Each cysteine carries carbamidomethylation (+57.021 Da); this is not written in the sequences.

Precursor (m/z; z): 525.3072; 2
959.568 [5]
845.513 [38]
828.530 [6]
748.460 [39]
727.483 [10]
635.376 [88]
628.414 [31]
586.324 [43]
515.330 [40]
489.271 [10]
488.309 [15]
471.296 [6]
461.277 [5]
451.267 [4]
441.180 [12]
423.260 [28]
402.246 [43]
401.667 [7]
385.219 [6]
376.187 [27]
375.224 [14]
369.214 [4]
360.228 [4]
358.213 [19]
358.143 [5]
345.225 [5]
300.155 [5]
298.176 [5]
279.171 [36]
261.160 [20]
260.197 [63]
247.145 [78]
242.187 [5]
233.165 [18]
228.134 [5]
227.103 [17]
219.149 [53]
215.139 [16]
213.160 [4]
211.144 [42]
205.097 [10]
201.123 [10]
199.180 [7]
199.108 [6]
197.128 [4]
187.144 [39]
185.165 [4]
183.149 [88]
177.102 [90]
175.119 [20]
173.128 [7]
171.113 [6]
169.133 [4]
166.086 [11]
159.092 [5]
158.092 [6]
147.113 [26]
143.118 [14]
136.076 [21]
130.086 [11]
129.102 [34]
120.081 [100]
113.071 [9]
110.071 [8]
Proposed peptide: GFPIFLDLK (0.99)
Modified residues: none
Monoisotopic mass: 1048.5957 Da
Matched intensity: 47%
Bonds covered: 7 of 8
Measured neutral mass: 1048.600 Da
Order not fixed by the main ion series: G1-F2
Explained peaks: 120.081 -> F immonium, 129.102 -> y1-H2O, 130.086 -> y1-NH3, 147.113 -> y1, 177.102 -> a2, 205.097 -> b2, 242.187 -> y2-H2O, 260.197 -> y2, 358.213 -> FPI internal, 375.224 -> y3, 376.187 -> FLD internal, 423.260 -> y7 2+, 471.296 -> PIFL internal, 488.309 -> y4, 489.271 -> IFLD internal, 586.324 -> PIFLD internal, 635.376 -> y5, 748.460 -> y6, 845.513 -> y7

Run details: Proteolytic enzyme: trypsin. Instrument and fragmentation method: Orbitrap Exploris 480, HCD.